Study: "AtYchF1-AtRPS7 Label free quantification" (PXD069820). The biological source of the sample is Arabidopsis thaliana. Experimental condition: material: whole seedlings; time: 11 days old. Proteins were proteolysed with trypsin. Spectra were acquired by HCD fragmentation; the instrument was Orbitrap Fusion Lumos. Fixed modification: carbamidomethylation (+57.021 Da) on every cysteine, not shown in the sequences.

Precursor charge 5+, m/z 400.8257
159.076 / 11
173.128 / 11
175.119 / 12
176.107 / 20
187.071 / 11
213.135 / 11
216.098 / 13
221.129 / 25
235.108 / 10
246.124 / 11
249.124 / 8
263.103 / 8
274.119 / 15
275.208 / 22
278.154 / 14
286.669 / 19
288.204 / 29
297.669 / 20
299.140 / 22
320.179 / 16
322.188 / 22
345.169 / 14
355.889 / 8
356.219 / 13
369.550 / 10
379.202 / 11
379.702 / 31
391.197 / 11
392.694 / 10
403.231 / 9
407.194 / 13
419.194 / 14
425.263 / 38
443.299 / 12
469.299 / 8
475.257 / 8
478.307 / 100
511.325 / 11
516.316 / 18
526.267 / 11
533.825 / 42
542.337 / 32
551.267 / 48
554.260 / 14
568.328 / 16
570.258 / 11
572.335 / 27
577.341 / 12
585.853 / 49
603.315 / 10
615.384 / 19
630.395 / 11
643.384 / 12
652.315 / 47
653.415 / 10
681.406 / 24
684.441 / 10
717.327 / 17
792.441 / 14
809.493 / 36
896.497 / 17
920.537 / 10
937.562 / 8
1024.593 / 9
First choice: YYKDFLSQGVRPSALKK
Posterior probability: 90%
Other possibilities: none
PTMs: none | Chemical formula: C93H146N24O25 | Calculated monoisotopic mass: 1999.0891 Da | Precursor error: +1.5 ppm | Cleavages seen: 6 of 16 | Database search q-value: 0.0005 | Observed mass: 1999.092 Da
Peak labels:
275.21 y_2
299.14 a_2
391.20 int(KDF)
407.19 b_6-NH3^2+
469.30 y_9-H2O^2+
478.31 y_9^2+
533.83 y_10-NH3^2+
542.34 y_10^2+
554.26 int(YKDF)
570.26 b_4
577.34 y_11-NH3^2+
585.85 y_11^2+
717.33 b_5